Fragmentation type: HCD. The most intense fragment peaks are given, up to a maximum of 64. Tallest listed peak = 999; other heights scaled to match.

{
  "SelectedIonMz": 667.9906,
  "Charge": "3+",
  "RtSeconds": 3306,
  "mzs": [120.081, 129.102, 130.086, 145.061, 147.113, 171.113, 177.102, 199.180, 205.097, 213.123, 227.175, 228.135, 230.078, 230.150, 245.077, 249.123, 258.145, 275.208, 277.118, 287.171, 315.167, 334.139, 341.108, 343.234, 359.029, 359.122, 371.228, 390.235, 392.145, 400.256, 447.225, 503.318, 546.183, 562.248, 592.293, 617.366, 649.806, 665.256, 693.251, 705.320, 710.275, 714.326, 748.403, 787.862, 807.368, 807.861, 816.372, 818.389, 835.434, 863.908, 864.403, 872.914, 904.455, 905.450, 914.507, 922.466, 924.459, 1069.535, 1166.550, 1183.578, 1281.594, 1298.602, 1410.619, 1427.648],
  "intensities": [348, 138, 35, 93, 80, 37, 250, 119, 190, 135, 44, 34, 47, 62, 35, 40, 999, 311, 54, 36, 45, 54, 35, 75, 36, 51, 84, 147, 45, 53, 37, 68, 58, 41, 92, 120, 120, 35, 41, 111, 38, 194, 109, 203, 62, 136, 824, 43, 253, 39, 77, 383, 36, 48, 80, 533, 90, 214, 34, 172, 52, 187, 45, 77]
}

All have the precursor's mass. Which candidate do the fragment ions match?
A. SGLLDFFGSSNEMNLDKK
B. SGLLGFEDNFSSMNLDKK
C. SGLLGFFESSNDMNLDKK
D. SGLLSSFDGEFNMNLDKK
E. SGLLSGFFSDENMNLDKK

B. b and y ion matches: 12 for A, 21 for B, 14 for C, 12 for D and 11 for E.

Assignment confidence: almost certain
Ions assigned: F immonium (120.081); y1-H2O (129.102); y1-NH3 (130.086); b2 (145.061); y1 (147.113); internal-GL (171.113); internal-GF-CO (177.102); internal-LL-CO (199.180); internal-GF (205.097); internal-LL (227.175); internal-NL (228.135); internal-DN (230.078); a3 (230.150); internal-ED (245.077); internal-FE-CO (249.123); b3 (258.145); y2 (275.208); internal-FE (277.118); internal-GFE (334.139); internal-EDN-H2O (341.108); a4 (343.234); internal-EDN (359.122); b4 (371.228); y3 (390.235); internal-FED (392.145); internal-LGFE (447.225); y4 (503.318); y10²⁺ (592.293); y5 (617.366); y11²⁺ (649.806); y12-H2O²⁺ (705.320); y12²⁺ (714.326); y6 (748.403); y13²⁺ (787.862); y14-H2O²⁺ (807.368); y14-NH3²⁺ (807.861); y14²⁺ (816.372); y7 (835.434); y15-H2O²⁺ (863.908); y15-NH3²⁺ (864.403); y15²⁺ (872.914); y8-H2O (904.455); y8 (922.466); y9 (1069.535); y10-NH3 (1166.550); y10 (1183.578); y11 (1298.602); y12-NH3 (1410.619); y12 (1427.648)